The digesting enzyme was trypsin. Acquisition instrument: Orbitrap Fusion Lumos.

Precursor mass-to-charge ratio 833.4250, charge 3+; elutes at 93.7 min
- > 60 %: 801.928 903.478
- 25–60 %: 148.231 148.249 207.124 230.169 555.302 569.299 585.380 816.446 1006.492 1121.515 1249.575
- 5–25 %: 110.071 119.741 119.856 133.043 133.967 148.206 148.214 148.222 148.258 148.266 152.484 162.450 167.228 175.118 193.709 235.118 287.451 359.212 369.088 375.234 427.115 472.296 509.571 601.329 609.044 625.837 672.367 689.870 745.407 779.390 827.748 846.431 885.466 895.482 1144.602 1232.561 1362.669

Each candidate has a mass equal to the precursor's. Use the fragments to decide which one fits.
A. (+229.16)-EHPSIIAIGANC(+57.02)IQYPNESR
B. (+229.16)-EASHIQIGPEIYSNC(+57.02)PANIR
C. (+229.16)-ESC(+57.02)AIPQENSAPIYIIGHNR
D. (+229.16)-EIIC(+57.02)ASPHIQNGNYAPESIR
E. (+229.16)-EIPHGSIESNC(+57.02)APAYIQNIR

D ((+229.16)-EIIC(+57.02)ASPHIQNGNYAPESIR). Matching b and y ions: 3 for A, 3 for B, 2 for C, 14 for D and 3 for E.

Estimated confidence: 0.99
Peak labels: 175.118: y1, 375.234: y3, 601.329: y5, 672.367: y6, 1006.492: y9, 359.212: b1, 472.296: b2, 585.380: b3, 745.407: b4, 816.446: b5, 903.478: b6, 569.299: b8 2+, 625.837: b9 2+, 689.870: b10 2+, 885.466: b6-H2O, 827.748: parent-NH3 3+, 110.071: imm. H, 133.043: imm. C(cam), 230.169: tag ion